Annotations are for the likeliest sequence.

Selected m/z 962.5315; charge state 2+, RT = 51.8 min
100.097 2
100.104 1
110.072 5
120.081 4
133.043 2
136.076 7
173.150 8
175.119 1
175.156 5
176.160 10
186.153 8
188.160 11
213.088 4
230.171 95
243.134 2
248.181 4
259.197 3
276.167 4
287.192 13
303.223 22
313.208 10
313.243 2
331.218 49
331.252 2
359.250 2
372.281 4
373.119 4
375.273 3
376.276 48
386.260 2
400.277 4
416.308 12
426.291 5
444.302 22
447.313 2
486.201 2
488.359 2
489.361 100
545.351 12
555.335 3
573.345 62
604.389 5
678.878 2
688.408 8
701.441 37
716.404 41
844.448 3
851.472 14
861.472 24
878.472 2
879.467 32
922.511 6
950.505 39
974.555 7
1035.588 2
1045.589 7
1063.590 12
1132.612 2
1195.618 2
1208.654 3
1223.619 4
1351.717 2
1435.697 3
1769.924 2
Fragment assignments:
489.361 y2
230.171 cleaved tag
573.345 b3
331.218 b1
376.276 y1
716.404 b4
950.505 b6
701.441 y4
879.467 b5
861.472 y5
303.223 a1
444.302 b2
851.472 a5
545.351 a3
1063.590 b7
416.308 a2
688.408 a4
136.076 immonium Y
974.555 y6
1045.589 y7
922.511 a6
426.291 b2-H2O
604.389 y3
373.119 int C(+57.02)PD
213.088 int PD
1223.619 b8
844.448 y5-NH3
1208.654 y8
555.335 b3-H2O
1435.697 b10
243.134 int IE
359.250 y1-NH3
133.043 immonium C(cam)
1195.618 a8
1035.588 a7
1351.717 y9
486.201 int IC(+57.02)PD
First choice: (+229.16)-TIEE(+14.02)YAIC(+57.02)PDLK(+229.16)
ID confidence: 90%
Close rivals: none in contention
Modified residues: a TMT 6/10/11-plex tag on the N-terminus, methylation on E4, carbamidomethylation on C8 and a TMT 6/10/11-plex tag on K12
Molecular formula: C81[13C]8H144N16[15N]2O26S
Mass error: +2.9 ppm
Share of listed intensity explained: 85%
Backbone bonds with an ion: 11 of 11
Protein's organism: Mus musculus
Residues whose order the peaks leave open: none

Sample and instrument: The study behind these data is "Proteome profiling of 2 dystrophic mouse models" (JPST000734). Sample: Mus musculus. Sample details: strain: C57BL/6 background; material: tibialis anterior muscle; health: mixed: healthy and Duchenne muscular dystrophy models; time: 80 weeks of age; multiplexed genotypes: wild type, mdx, mdx52 (3 mice each); fraction: IEF fraction 40. Proteins were proteolysed with trypsin. Precursors were fragmented using HCD; instrument: Q Exactive.